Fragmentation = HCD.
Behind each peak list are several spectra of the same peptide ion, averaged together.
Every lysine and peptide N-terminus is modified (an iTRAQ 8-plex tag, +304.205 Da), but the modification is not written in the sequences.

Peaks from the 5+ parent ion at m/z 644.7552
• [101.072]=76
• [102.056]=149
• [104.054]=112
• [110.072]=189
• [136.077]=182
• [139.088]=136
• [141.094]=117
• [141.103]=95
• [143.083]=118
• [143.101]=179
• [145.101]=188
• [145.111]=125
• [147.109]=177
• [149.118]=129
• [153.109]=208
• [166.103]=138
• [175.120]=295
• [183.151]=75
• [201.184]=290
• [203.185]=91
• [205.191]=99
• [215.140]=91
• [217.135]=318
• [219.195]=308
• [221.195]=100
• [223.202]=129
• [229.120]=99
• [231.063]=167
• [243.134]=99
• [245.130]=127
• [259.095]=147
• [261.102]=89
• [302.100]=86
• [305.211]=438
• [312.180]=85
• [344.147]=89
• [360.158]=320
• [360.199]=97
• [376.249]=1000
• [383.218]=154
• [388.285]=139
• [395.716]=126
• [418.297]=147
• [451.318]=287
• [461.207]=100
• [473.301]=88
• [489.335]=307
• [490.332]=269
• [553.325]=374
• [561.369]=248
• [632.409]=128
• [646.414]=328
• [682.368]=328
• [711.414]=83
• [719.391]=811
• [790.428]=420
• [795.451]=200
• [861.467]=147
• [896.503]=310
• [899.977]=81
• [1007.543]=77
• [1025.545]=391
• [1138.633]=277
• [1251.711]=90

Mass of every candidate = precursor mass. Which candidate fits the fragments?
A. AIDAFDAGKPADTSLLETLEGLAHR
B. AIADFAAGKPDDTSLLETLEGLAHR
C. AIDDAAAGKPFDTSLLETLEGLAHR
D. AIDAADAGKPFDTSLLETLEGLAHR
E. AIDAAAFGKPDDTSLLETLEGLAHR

The peptide is AIDDAAAGKPFDTSLLETLEGLAHR (C).

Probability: 0.99
Peak assignments: [(102.056, "immonium E"), (110.072, "immonium H"), (143.083, "internal-AA"), (166.103, "y4+++"), (175.120, "y1"), (215.140, "internal-TL"), (217.135, "internal-PF-CO"), (229.120, "internal-ID"), (231.063, "internal-DD"), (243.134, "internal-LE"), (245.130, "internal-PF"), (302.100, "internal-DDA"), (305.211, "tag ion"), (312.180, "y2"), (344.147, "internal-IDD"), (360.158, "internal-PFD"), (376.249, "b1"), (383.218, "y3"), (461.207, "internal-PFDT"), (489.335, "b2"), (490.332, "internal-GK"), (553.325, "y5"), (561.369, "internal-AGK"), (632.409, "internal-AAGK"), (682.368, "y6"), (711.414, "b9++"), (719.391, "b4"), (790.428, "b5"), (795.451, "y7"), (861.467, "b6"), (896.503, "y8"), (899.977, "y16++"), (1007.543, "y9-H2O"), (1025.545, "y9"), (1138.633, "y10"), (1251.711, "y11")]